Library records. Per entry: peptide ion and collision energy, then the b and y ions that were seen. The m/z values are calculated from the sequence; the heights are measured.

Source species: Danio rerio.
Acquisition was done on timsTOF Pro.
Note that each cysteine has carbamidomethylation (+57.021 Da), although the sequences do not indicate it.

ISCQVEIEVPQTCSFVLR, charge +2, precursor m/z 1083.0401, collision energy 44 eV
288.20=42(y2) 387.27=11(y3) 489.21=12(b4) 534.34=36(y4) 588.28=29(b5)
621.37=45(y5) 717.32=24(b6) 781.40=25(y6) 830.41=90(b7) 882.45=48(y7)
959.45=53(b8) 1010.51=86(y8) 1058.52=100(b9) 1107.56=80(y9) 1206.63=13(y10)
1335.67=51(y11) 1384.68=11(b12) 1577.80=12(y13)

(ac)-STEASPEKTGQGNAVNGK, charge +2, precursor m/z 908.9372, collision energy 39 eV
318.18=69(y3) 360.14=100(b3) 417.25=31(y4) 431.18=42(b4) 488.28=41(y5)
518.21=37(b5) 615.26=8(b6) 659.35=16(y7) 787.41=26(y8) 844.43=25(y9)
872.40=8(b8) 1030.47=10(b10) 1073.57=18(y11) 1158.53=20(b11) 1202.61=27(y12)

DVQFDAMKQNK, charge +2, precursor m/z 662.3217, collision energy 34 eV
215.10=27(b2) 261.16=47(y2) 343.16=100(b3) 389.21=56(y3) 490.23=30(b4)
517.31=24(y4) 605.26=30(b5) 648.35=49(y5) 676.29=20(b6) 719.39=25(y6)
834.41=45(y7) 981.48=45(y8) 1063.49=35(b9) 1109.54=44(y9)

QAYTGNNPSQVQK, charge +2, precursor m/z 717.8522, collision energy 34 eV
275.17=100(y2) 363.17=24(b3) 374.24=62(y3) 464.21=21(b4) 502.30=56(y4)
521.24=19(b5) 589.33=40(y5) 635.28=43(b6) 686.38=43(y6) 749.32=56(b7)
800.43=21(y7) 914.47=81(y8) 933.41=52(b9) 971.49=32(y9) 1072.54=32(y10)
1235.60=54(y11)

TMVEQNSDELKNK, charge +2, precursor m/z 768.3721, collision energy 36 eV
233.10=78(b2) 261.16=53(y2) 332.16=27(b3) 389.25=81(y3) 461.21=72(b4)
502.33=12(y4) 589.27=49(b5) 631.38=95(y5) 703.31=11(b6) 746.40=51(y6)
790.34=48(b7) 833.44=52(y7) 905.37=15(b8) 947.48=100(y8) 1034.41=33(b9)
1075.54=83(y9) 1204.58=49(y10) 1303.65=27(y11) 1389.63=11(b12)

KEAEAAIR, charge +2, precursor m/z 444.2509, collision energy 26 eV
288.20=65(y2) 329.18=11(b3) 359.24=35(y3) 430.28=61(y4) 529.26=56(b5)
559.32=22(y5) 600.30=51(b6) 630.36=100(y6) 713.38=14(b7) 759.40=45(y7)

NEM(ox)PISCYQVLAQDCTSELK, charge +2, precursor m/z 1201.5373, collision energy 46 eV
244.09=55(b2) 260.20=45(y2) 389.24=55(y3) 391.13=100(b3) 476.27=12(y4)
488.18=43(b4) 577.32=49(y5) 601.27=76(b5) 688.30=26(b6) 737.35=59(y6)
848.33=47(b7) 852.38=30(y7) 980.44=26(y8) 1011.39=20(b8) 1051.47=41(y9)
1139.45=46(b9) 1164.56=25(y10) 1238.52=26(b10) 1351.60=19(b11) 1391.68=44(y12)

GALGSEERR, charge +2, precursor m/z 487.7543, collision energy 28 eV
299.17=76(b4) 331.22=70(y2) 386.20=36(b5) 460.26=36(y3) 515.25=54(b6)
589.31=28(y4) 644.29=13(b7) 676.34=15(y5) 733.36=78(y6) 800.39=100(b8)
846.44=13(y7)

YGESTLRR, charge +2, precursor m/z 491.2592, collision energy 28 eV
331.22=35(y2) 350.13=81(b3) 437.17=13(b4) 444.30=61(y3) 545.35=57(y4)
632.38=100(y5) 761.43=61(y6) 807.40=14(b7) 818.45=24(y7)

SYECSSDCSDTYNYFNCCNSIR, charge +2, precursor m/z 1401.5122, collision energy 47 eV
375.24=85(y3) 380.15=89(b3) 489.28=21(y4) 540.18=70(b4) 627.21=70(b5)
649.31=21(y5) 714.24=100(b6) 809.34=77(y6) 829.27=21(b7) 923.38=57(y7)
1070.45=26(y8) 1076.33=19(b9) 1191.36=38(b10) 1233.51=79(y9) 1292.40=43(b11)
1347.56=51(y10) 1510.62=21(y11)

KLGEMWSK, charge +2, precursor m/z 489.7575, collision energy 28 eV
234.14=13(y2) 242.19=26(b2) 299.21=31(b3) 420.22=75(y3) 428.25=16(b4)
551.26=55(y4) 559.29=47(b5) 680.31=20(y5) 737.33=100(y6) 745.37=5(b6)
832.40=17(b7) 850.41=87(y7)

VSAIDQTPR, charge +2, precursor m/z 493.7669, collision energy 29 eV
258.14=35(b3) 373.22=24(y3) 486.26=74(b5) 501.28=43(y4) 614.31=54(b6)
616.30=100(y5) 715.36=9(b7) 729.39=50(y6) 800.43=53(y7) 887.46=32(y8)